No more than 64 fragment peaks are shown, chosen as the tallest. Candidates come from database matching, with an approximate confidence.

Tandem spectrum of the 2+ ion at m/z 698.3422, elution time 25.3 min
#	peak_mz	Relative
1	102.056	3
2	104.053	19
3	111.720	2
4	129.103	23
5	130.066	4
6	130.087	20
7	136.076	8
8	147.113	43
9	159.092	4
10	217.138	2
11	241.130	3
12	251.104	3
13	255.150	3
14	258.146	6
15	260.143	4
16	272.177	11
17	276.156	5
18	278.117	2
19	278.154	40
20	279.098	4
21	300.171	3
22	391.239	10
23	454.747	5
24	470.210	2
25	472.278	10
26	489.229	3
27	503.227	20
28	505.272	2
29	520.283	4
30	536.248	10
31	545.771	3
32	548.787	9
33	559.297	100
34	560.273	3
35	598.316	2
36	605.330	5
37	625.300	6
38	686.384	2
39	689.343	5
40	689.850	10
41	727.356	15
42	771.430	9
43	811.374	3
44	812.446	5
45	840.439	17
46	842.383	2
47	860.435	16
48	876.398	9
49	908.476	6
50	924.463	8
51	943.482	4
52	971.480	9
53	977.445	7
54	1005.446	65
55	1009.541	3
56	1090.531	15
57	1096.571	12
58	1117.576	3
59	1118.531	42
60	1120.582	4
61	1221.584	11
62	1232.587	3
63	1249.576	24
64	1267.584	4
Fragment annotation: y1 +K 147.113 | y2 +M 278.154 | y3 +I 391.239 | y4 +E 520.283 | y7 +PGW 860.435 | y9 +TR 1117.576 | y9 2+ 559.297 | b2 +YD 279.098 | b4 +TR 536.248 | b7 +PGW 876.398 | b8 +E 1005.446 | b8 2+ 503.227 | b9 +I 1118.531 | b10 +M 1249.576 | y1-H2O 129.103 | y1-NH3 130.087 | y2-H2O 260.143 | a2 251.104 | a8 977.445 | a9 1090.531 | a10 1221.584 | prec-H2O 2+ 689.343 | imm. E 102.056 | imm. M 104.053 | imm. Y 136.076 | imm. W 159.092
Hits:
#1 YDTRPGWEIMK - 99%
Formula: C63H94N16O18S
Monoisotopic mass: 1394.6653 Da
Mass error: +3.3 ppm
Cleavages seen: 6 of 10
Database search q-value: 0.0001
Stretches of unproven order: Y1-D2, T3-R4, P5-W7

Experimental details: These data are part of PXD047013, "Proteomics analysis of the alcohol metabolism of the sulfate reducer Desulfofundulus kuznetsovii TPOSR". organism=Desulfofundulus sp. TPOSR. Sample details: strain: TPOSR (DSM 110707); genome: GCF_011393055.1; material: cells; treatment: lactate (20 mM) as electron donor; time: mid-exponential phase. enzyme=trypsin. Acquisition: HCD on Orbitrap Exploris 480.